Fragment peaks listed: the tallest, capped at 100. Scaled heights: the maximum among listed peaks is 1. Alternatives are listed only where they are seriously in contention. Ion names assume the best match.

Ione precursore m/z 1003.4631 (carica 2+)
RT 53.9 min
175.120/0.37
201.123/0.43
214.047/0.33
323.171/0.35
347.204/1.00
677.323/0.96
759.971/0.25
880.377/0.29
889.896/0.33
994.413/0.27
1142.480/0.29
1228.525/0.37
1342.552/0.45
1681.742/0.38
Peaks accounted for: 175.120 y(1); 201.123 a(2); 323.171 internal PPQ; 347.204 y(3); 677.323 y(7); 994.413 y(10); 1228.525 y(12); 1342.552 y(13)
Candidate peptides:
* EVPPQLNSFN(+0.98)SDGSADTAR (prob. 40%)

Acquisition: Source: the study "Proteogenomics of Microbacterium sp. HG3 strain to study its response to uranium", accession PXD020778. The sample was taken from Microbacterium sp. Peptides were produced with trypsin as the protease. Mass spectrometer: Q Exactive HF.